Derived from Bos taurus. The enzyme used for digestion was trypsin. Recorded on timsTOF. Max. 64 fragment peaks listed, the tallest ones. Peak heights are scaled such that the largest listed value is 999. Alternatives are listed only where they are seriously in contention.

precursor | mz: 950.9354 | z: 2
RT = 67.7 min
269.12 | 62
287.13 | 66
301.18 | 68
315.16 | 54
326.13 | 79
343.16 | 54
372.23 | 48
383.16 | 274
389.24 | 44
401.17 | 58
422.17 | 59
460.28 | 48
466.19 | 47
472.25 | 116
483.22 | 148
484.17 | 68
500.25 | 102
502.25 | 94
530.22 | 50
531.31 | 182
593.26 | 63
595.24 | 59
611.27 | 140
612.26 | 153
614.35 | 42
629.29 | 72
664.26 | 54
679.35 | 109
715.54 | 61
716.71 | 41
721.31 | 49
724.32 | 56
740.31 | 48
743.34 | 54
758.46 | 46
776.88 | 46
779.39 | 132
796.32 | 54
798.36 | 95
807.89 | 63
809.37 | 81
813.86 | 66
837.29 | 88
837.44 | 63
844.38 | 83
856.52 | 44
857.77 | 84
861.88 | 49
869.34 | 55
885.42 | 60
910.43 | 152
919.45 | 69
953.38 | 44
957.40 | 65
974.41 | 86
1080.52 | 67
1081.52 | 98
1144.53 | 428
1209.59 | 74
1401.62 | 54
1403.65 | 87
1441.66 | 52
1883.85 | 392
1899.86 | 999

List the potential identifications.
NATNVEQSFMTM[+15.9949]AAEIK (prob. 90%); alternatively NATNVEQSFM[+15.9949]TMAAEIK (prob. 10%)
The fragments leave the site open.

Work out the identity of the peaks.
m/z 269.12: b3-H2O
m/z 287.13: b3
m/z 315.16: internal-TNV
m/z 343.16: internal-NVE
m/z 383.16: b4-H2O
m/z 389.24: y3
m/z 401.17: b4
m/z 460.28: y4
m/z 472.25: a5
m/z 483.22: b5-NH3
m/z 500.25: b5
m/z 531.31: y5
m/z 611.27: b6-H2O
m/z 612.26: b6-NH3
m/z 614.35: y6-CH4SO
m/z 629.29: b6
m/z 740.31: b7-NH3
m/z 779.39: y7
m/z 807.89: y14++
m/z 844.38: b8
m/z 885.42: y16-NH3++
m/z 910.43: y8
m/z 974.41: b9-NH3
m/z 1144.53: y10
m/z 1401.62: y12